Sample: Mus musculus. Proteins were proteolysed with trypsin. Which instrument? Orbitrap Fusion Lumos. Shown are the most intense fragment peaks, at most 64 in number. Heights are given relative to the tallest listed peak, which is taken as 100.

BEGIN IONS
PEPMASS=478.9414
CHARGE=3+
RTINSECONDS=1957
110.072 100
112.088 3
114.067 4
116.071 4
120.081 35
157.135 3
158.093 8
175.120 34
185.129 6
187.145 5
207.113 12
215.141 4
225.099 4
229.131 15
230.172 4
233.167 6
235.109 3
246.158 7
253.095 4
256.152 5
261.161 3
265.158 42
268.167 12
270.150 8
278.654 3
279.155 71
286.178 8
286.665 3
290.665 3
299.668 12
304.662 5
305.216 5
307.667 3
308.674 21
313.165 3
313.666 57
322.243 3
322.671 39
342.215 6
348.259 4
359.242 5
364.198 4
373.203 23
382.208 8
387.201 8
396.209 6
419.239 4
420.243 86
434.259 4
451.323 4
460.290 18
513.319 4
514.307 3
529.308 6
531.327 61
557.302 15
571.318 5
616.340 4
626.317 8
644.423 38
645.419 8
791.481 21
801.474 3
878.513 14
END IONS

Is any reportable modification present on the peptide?
Affirmative: a TMTpro tag on the N-terminus.

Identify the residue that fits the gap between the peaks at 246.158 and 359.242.
The difference is 113.084, which corresponds to leucine or isoleucine (L/I), residue mass 113.084.

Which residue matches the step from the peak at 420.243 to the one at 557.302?
The gap amounts to 137.059; the matching residue is histidine (H) at residue mass 137.059.

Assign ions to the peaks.
175.120 is y(1) | 246.158 is y(2) | 359.242 is y(3) | 460.290 is y(4) | 531.327 is y(5) | 791.481 is y(7) | 878.513 is y(8) | 420.243 is b(1) | 557.302 is b(2) | 279.155 is b(2)^2+ | 322.671 is b(3)^2+ | 396.209 is b(4)^2+ | 158.093 is y(1)-17 | 229.131 is y(2)-17 | 342.215 is y(3)-17 | 513.319 is y(5)-18 | 270.150 is b(2)-18^2+ | 313.666 is b(3)-18^2+ | 387.201 is b(4)-18^2+ | 529.308 is a(2) | 616.340 is a(3) | 157.135 is IA-28 internal | 185.129 is IA internal | 187.145 is TI-28 internal | 207.113 is SF-28 internal | 215.141 is TI internal | 225.099 is HS internal | 233.167 is FI-28 internal | 235.109 is SF internal | 261.161 is FI internal | 268.167 is IAT-18 internal | 286.178 is IAT internal | 110.072 is imm. H | 112.088 is imm. R-17 | 120.081 is imm. F | 305.216 is whole tag

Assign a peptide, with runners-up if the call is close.
(tmtpro)-DHSFIATIAR - confident, 99%

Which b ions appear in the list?
b1, b2, b3 and b4.

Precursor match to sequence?
Theory gives m/z 478.9390; the error is then +5.0 ppm.